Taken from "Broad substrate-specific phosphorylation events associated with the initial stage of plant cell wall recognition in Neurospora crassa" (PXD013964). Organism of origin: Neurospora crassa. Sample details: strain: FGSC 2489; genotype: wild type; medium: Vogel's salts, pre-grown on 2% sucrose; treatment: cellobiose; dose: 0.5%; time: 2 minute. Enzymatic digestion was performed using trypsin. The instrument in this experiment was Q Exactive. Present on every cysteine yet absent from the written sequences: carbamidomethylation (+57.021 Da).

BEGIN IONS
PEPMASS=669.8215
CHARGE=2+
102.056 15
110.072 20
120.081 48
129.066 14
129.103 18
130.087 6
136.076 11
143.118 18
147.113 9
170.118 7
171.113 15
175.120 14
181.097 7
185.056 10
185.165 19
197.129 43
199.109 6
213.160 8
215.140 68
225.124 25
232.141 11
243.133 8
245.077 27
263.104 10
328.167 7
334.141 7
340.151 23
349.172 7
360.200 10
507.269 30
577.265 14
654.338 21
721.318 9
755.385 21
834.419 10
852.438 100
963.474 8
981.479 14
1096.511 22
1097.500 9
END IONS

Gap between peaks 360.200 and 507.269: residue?
The residue mass of phenylalanine (F) is 147.068, which matches the gap of 147.069.

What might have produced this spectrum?
EIDEPTFFQGR [almost certain]

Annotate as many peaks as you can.
102.056 [a1] | 120.081 [imm F] | 171.113 [int PT-CO] | 175.120 [y1] | 181.097 [int PT-H2O] | 199.109 [int PT] | 215.140 [a2] | 225.124 [b2-H2O] | 232.141 [y2] | 243.133 [b2] | 245.077 [int DE] | 340.151 [b3-H2O] | 360.200 [y3] | 507.269 [y4] | 654.338 [y5] | 755.385 [y6] | 852.438 [y7] | 963.474 [y8-H2O] | 981.479 [y8] | 1096.511 [y9]

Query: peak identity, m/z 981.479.
The peak at m/z 981.479 is assigned to y8, which represents the last 8 residues (EPTFFQGR), charge 1+.

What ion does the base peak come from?
That peak, m/z 852.438, is y7: the last 7 residues (PTFFQGR), charge 1+.

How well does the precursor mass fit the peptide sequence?
The deviation from the calculated m/z of 669.8199 is +2.4 ppm.